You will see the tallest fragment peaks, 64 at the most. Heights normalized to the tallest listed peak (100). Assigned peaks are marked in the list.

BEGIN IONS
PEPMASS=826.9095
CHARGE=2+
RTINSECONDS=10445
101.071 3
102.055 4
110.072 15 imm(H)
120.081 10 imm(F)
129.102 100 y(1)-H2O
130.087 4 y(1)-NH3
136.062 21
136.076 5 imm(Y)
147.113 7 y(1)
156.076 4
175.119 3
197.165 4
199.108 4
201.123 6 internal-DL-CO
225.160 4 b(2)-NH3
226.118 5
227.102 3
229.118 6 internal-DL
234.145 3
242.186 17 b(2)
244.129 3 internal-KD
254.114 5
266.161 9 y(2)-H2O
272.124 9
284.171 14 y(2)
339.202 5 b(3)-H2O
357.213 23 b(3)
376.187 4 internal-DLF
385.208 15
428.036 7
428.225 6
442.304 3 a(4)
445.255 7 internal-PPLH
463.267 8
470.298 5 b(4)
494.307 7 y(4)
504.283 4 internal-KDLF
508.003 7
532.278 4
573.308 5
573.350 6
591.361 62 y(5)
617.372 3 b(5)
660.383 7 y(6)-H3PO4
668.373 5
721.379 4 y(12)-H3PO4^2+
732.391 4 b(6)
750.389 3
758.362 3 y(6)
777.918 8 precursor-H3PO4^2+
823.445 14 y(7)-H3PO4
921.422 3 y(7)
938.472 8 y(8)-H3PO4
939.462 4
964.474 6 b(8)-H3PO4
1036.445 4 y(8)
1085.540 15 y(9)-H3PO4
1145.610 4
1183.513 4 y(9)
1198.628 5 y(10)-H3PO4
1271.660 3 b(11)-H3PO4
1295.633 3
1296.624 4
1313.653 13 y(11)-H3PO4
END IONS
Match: LKDLFDYS[Phospho]PPLHK, 99%
PTMs: phosphorylation on S8 | Formula: C75H114N17O23P | Calculated mass: 1651.8011 Da | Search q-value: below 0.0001 | Taxon: Homo sapiens | Measured neutral mass: 1651.804 Da | Order not shown by the fragments: L1-K2, P10-L11

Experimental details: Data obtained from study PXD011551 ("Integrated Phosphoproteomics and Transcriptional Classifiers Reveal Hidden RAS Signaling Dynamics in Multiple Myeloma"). Source species: Homo sapiens. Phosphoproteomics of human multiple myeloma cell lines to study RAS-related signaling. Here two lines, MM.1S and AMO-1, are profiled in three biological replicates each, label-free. Sample details: health: multiple myeloma; strain: AMO-1; extract: phosphopeptide enrichment (Fe3+-IMAC). The proteins had been digested by trypsin. Peptides were fragmented with HCD and the spectra were recorded on Q Exactive Plus.